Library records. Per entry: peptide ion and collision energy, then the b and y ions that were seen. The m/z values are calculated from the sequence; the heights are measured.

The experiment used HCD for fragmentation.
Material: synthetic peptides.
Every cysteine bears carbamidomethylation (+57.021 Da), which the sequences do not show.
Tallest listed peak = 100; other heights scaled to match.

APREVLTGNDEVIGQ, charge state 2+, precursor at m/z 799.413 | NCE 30
147.076 <22%> y1
204.098 <33%> y2
317.182 <27%> y3
325.198 <2%> b3
416.250 <3%> y4
454.241 <3%> b4
469.756 <3%> b9 2+
527.270 <38%> b10 2+
553.309 <16%> b5
591.791 <100%> b11 2+
641.325 <42%> b12 2+
666.393 <30%> b6
697.867 <5%> b13 2+
726.378 <3%> b14 2+
767.441 <18%> b7
824.462 <6%> b8
938.505 <9%> b9
1053.532 <15%> b10
1182.575 <58%> b11
1281.643 <72%> b12
1394.727 <15%> b13
1451.749 <7%> b14

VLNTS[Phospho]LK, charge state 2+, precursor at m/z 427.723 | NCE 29
147.113 <32%> y1
213.160 <51%> b2
260.197 <49%> y2
378.189 <6%> y6 2+
528.243 <8%> y4
642.286 <100%> y5
755.370 <68%> y6

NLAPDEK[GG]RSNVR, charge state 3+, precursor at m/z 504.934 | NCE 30
175.119 <2%> y1
228.134 <17%> b2
299.171 <9%> b3
437.254 <3%> y6 2+
501.776 <10%> y7 2+
559.289 <4%> y8 2+
607.815 <96%> y9 2+
643.334 <100%> y10 2+
699.876 <6%> y11 2+

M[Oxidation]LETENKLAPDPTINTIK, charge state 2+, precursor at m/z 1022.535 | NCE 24
261.127 <10%> b2
390.169 <10%> b3
475.287 <15%> y4
491.217 <5%> b4
620.260 <10%> b5
734.303 <5%> b6
786.472 <100%> y7
827.954 <10%> y15 2+
862.398 <15%> b7
892.475 <10%> y16 2+
892.940 <15%> b16 2+
949.482 <5%> b17 2+
975.482 <35%> b8
998.552 <85%> y9
1046.519 <65%> b9
1069.589 <45%> y10
1182.673 <30%> y11
1258.598 <60%> b11
1310.768 <5%> y12
1424.811 <10%> y13

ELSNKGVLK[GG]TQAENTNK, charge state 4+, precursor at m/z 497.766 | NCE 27
147.113 <11%> y1
238.627 <2%> y4 2+
261.156 <17%> y2
303.148 <2%> y5 2+
338.667 <6%> y6 2+
362.203 <24%> y3
402.696 <4%> y7 2+
421.243 <12%> b8 2+
453.220 <12%> y8 2+
476.246 <93%> y4
515.618 <7%> y13 3+
553.632 <8%> y14 3+
574.289 <89%> y9 2+
576.636 <15%> b15 3+
582.643 <53%> y15 3+
592.835 <5%> b10 2+
605.289 <76%> y5
614.650 <3%> b16 3+
620.338 <8%> y16 3+
629.325 <6%> b6
630.831 <100%> y10 2+
676.326 <89%> y6
680.365 <9%> y11 2+
692.383 <3%> b12 2+
708.876 <13%> y12 2+
728.394 <5%> b7
772.923 <5%> y13 2+
804.385 <24%> y7
841.478 <15%> b8
905.432 <44%> y8
1147.570 <2%> y9

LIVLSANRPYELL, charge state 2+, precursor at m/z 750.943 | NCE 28
227.175 <100%> b2
245.186 <18%> y2
326.244 <76%> b3
439.328 <8%> b4
526.360 <5%> b5
628.854 <28%> b11 2+
634.345 <14%> y5
867.541 <16%> b8
904.489 <24%> y7
975.526 <34%> y8
1062.558 <90%> y9
1127.657 <9%> b10
1175.642 <66%> y10
1256.700 <34%> b11
1274.710 <55%> y11

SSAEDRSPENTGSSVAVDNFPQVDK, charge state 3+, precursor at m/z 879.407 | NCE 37
147.113 <11%> y1
175.071 <10%> b2
246.108 <4%> b3
262.140 <17%> y2
361.208 <20%> y3
375.151 <3%> b4
480.207 <1%> b9 2+
489.267 <5%> y4
537.228 <6%> b10 2+
586.320 <100%> y5
587.752 <9%> b11 2+
616.263 <5%> b12 2+
646.279 <15%> b6
659.779 <2%> b13 2+
703.295 <3%> b14 2+
733.311 <8%> b7
733.388 <9%> y6
788.348 <1%> b16 2+
847.431 <14%> y7
959.406 <23%> b9
962.458 <23%> y8
1061.526 <15%> y9
1073.449 <19%> b10
1132.563 <22%> y10
1174.497 <5%> b11
1231.519 <6%> b12
1405.583 <6%> b14
1504.651 <2%> b15

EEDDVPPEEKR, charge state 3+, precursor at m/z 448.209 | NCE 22
259.092 <1%> b2
329.680 <6%> y5 2+
378.206 <100%> y6 2+
427.740 <10%> y7 2+
485.254 <6%> y8 2+
542.767 <16%> y9 2+
658.352 <4%> y5
755.405 <3%> y6

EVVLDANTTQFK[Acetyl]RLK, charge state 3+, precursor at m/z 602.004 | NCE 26
147.113 <8%> y1
229.118 <14%> b2
260.197 <2%> y2
328.187 <7%> b3
416.298 <1%> y3
589.338 <8%> y9 2+
624.857 <27%> y10 2+
682.370 <100%> y11 2+
738.912 <98%> y12 2+
788.446 <75%> y13 2+
837.981 <2%> y14 2+
962.578 <1%> y7
1063.626 <1%> y8

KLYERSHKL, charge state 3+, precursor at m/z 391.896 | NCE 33
132.102 <18%> y1
242.186 <4%> b2
260.197 <30%> y2
320.698 <1%> y5 2+
385.219 <1%> y6 2+
397.256 <3%> y3
457.746 <100%> b7 2+
466.751 <51%> y7 2+
521.793 <5%> b8 2+
523.293 <39%> y8 2+
640.389 <5%> y5
769.432 <22%> y6
914.484 <24%> b7
932.495 <42%> y7

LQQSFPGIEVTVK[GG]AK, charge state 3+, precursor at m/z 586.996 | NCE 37
147.113 <28%> y1
218.150 <17%> y2
242.150 <55%> b2
370.208 <13%> b3
457.241 <11%> b4
460.288 <87%> y3
559.356 <48%> y4
578.340 <11%> y10 2+
604.309 <25%> b5
660.404 <100%> y5
758.383 <23%> b7
759.472 <49%> y6
871.467 <8%> b8
888.515 <44%> y7
1058.620 <8%> y9
1155.673 <18%> y10

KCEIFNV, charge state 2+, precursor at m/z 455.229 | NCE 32
118.086 <40%> y1
232.129 <19%> y2
289.133 <14%> b2
418.175 <19%> b3
531.260 <100%> b4
678.328 <31%> b5
792.371 <12%> b6

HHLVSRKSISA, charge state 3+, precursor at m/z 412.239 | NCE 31
138.066 <12%> b2 2+
177.087 <100%> y2
244.142 <7%> b4 2+
275.125 <91%> b2
388.209 <22%> b3
429.756 <12%> b7 2+
473.272 <40%> b8 2+
480.795 <31%> y9 2+
487.278 <12%> b4
505.298 <12%> y5
529.815 <26%> b9 2+
549.325 <74%> y10 2+
573.331 <21%> b10 2+
748.431 <12%> y7
847.500 <29%> y8
945.538 <5%> b8
960.584 <12%> y9

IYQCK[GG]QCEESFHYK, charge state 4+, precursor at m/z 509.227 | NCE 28
147.113 <26%> y1
224.121 <3%> y3 2+
277.155 <29%> b2
310.176 <30%> y2
341.171 <4%> y5 2+
404.195 <3%> b5 2+
405.213 <15%> b3
405.693 <7%> y6 2+
409.841 <3%> y9 3+
447.235 <19%> y3
470.214 <5%> y7 2+
490.554 <10%> y10 3+
543.898 <19%> y11 3+
550.229 <49%> y8 2+
565.244 <5%> b4
575.577 <13%> b12 3+
586.584 <26%> y12 3+
594.303 <22%> y4
614.259 <15%> y9 2+
629.931 <13%> b13 3+
640.938 <100%> y13 3+
681.336 <57%> y5
735.328 <21%> y10 2+
810.378 <47%> y6
815.343 <64%> y11 2+
879.372 <6%> y12 2+
939.421 <21%> y7
1099.451 <14%> y8